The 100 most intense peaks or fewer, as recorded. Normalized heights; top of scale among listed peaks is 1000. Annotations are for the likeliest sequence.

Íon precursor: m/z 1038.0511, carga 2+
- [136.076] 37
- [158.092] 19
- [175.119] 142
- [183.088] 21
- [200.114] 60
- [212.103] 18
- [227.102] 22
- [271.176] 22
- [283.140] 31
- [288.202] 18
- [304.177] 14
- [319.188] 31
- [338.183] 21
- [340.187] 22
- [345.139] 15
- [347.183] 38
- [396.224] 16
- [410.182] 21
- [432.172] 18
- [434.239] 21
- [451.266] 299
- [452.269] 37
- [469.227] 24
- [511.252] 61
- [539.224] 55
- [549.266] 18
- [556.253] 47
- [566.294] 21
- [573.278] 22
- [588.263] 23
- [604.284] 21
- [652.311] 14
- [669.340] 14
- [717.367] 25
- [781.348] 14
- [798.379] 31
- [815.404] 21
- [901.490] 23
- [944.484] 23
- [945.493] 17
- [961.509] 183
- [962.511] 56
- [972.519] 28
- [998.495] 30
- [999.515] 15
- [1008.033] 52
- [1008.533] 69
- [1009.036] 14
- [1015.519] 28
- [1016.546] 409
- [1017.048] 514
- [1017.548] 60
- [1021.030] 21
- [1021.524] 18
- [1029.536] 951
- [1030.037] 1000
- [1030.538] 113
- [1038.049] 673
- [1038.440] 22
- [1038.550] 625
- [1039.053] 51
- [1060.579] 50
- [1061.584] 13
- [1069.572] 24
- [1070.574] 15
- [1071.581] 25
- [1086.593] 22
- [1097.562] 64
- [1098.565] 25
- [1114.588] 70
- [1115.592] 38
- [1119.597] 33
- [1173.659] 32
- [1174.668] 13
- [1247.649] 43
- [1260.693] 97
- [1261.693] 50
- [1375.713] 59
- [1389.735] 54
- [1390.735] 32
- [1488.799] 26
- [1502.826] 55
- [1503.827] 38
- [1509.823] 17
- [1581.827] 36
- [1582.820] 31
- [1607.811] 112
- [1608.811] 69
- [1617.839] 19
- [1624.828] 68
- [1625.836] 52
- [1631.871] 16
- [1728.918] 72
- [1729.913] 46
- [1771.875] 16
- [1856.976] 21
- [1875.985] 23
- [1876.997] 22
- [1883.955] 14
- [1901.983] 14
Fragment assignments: {"175.119": "y1", "288.202": "y2", "451.266": "y3", "566.294": "y4", "961.509": "y8", "1060.579": "y9", "1173.659": "y10", "1260.693": "y11", "1389.735": "y12", "1502.826": "y13", "1631.871": "y14", "1728.918": "y15", "1875.985": "y16", "200.114": "b1", "347.183": "b2", "573.278": "b4", "815.404": "b6", "1015.519": "b8", "1114.588": "b9", "1624.828": "b14", "158.092": "y1-NH3", "271.176": "y2-NH3", "434.239": "y3-NH3", "549.266": "y4-NH3", "944.484": "y8-NH3", "556.253": "b4-NH3", "669.340": "b5-NH3", "798.379": "b6-NH3", "998.495": "b8-NH3", "1097.562": "b9-NH3", "1607.811": "b14-NH3", "1883.955": "b16-NH3", "319.188": "a2", "1086.593": "a9", "1029.536": "precursor-NH3 2+", "1038.049": "precursor 2+", "212.103": "int(PN)", "227.102": "int(PE)", "283.140": "int(PNA)", "340.187": "int(PEL)", "396.224": "int(PNAL)", "469.227": "int(PELE)", "511.252": "int(PNALD)", "136.076": "imm(Y)", "452.269": "y3 13C", "945.493": "y8-NH3 13C", "962.511": "y8 13C", "1030.037": "precursor-NH3 2+ 13C", "1030.538": "precursor-NH3 2+ 13C2", "1038.550": "precursor 2+ 13C", "1039.053": "precursor 2+ 13C2", "1061.584": "y9 13C", "1098.565": "b9-NH3 13C", "1115.592": "b9 13C", "1174.668": "y10 13C", "1261.693": "y11 13C", "1390.735": "y12 13C", "1503.827": "y13 13C", "1608.811": "b14-NH3 13C", "1625.836": "b14 13C", "1729.913": "y15 13C", "1876.997": "y16 13C"}
Plausible peptides:
- (carb)-RFPELESLVPNALDYIR | 0.99
Modifications: carbamylation on the N-terminus
Elemental formula: C94H147N25O28
Error: +1.4 ppm
Explained intensity: 76%
Bonds covered: 13 of 16
Organism: Homo sapiens

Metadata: Organism(s): Homo sapiens. Sample details: clinical group: histologically normal; time: adult; material: CD4+ T cells; extract: basic reversed-phase peptide fractionation; method: basic reversed-phase fractionation, LTQ Orbitrap Elite; fraction: 01. Proteins were digested with trypsin. The fragmentation method was HCD.